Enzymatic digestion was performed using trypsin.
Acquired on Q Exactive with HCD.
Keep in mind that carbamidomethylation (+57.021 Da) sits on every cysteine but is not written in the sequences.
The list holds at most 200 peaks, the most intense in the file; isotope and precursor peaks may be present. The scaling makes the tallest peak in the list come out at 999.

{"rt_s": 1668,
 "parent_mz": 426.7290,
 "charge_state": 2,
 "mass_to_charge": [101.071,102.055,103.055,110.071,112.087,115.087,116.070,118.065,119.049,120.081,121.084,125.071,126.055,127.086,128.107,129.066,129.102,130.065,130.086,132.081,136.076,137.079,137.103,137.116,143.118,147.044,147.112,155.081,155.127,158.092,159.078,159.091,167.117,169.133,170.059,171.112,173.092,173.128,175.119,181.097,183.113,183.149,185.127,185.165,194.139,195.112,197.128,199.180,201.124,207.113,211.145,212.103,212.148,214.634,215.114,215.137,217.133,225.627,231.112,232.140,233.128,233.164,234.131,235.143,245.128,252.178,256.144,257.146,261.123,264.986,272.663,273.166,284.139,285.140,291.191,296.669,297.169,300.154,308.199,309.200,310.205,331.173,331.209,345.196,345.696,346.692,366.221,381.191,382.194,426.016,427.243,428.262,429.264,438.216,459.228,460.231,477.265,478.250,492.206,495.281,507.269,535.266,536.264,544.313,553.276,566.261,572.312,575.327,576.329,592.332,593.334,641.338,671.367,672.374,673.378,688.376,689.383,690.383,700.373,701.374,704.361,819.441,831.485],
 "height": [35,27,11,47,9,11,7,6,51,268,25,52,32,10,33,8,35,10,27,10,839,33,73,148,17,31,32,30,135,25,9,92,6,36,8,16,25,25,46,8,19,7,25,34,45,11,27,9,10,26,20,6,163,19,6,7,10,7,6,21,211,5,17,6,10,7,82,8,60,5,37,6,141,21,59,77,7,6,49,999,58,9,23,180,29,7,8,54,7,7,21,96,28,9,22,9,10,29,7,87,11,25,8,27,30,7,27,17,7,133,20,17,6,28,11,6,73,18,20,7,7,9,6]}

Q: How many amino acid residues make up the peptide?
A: A total of 7 residues.

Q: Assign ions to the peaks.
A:
y_3: 309.200
imm(Y): 136.076
a_2: 233.128
y_6++: 345.196
y_2: 212.148
y_1-H2O: 137.116
int(PW): 284.139
y_1: 155.127
y_5: 592.332
imm(W): 159.091
y_4: 495.281
int(PW-CO): 256.144
y_5++: 296.669
y_6: 689.383
b_2: 261.123
y_3-H2O: 291.191
y_3 iso1: 310.205
int(PPW): 381.191
y_2-H2O: 194.139
imm(Y) iso1: 137.079
int(PG): 155.081
y_4-NH3: 478.250
y_6++ iso1: 345.696
int(PPWPG): 535.266
int(PW) iso1: 285.140
y_5 iso1: 593.334
y_6 iso1: 690.383
a_2 iso1: 234.131
int(PP): 195.112
y_4-H2O: 477.265
int(PG-CO): 127.086
int(PWPG): 438.216
int(PW-CO) iso1: 257.146
int(PPWPG) iso1: 536.264
int(PPW) iso1: 382.194
y_5++ iso1: 297.169
int(PP-CO): 167.117

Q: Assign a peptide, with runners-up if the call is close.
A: YPPWPGK[+8.0142]
Probability correct: 99%
Next best: none close